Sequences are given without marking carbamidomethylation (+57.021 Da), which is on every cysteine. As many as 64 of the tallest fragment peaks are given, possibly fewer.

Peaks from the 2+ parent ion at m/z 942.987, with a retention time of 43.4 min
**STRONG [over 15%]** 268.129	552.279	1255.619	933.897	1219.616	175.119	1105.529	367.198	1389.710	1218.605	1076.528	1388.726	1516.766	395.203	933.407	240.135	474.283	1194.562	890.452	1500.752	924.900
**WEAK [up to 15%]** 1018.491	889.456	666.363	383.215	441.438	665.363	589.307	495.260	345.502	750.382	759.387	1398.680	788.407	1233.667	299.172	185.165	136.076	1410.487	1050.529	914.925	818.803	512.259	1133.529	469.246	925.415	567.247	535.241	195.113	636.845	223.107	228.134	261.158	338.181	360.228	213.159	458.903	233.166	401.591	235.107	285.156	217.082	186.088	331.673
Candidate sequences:
* (ac)-QVVQGLLSETYLEAHR | 90%
Calculated monoisotopic mass: 1883.9741 Da | Explained intensity: 29% | Precursor neutral mass: 1883.959 Da | Stretches of unproven order: Q1-V3, Y11-L12, A14-H15
Labelled peaks:
136.076: Imm-Y
175.119: y1
285.156: internal-VQG
299.172: internal-QGL
383.215: y3
512.259: y4
666.363: y11^2
750.382: y13-NH3^2
788.407: y6
889.456: y7
1018.491: y8
1105.529: y9
1218.605: y10
1219.616: y10 iso1
1388.726: y12
1516.766: y13

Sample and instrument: Biological source: Homo sapiens. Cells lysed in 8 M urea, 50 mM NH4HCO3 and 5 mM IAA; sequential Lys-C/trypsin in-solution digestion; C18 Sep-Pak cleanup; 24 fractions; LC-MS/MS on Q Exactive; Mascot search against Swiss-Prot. Recorded for this sample: run type: fraction series; strain: MHCC97H; material: cells; health: hepatocellular carcinoma; method: Q Exactive, data-dependent LC-MS/MS; fraction: fraction 7. These are HCD spectra.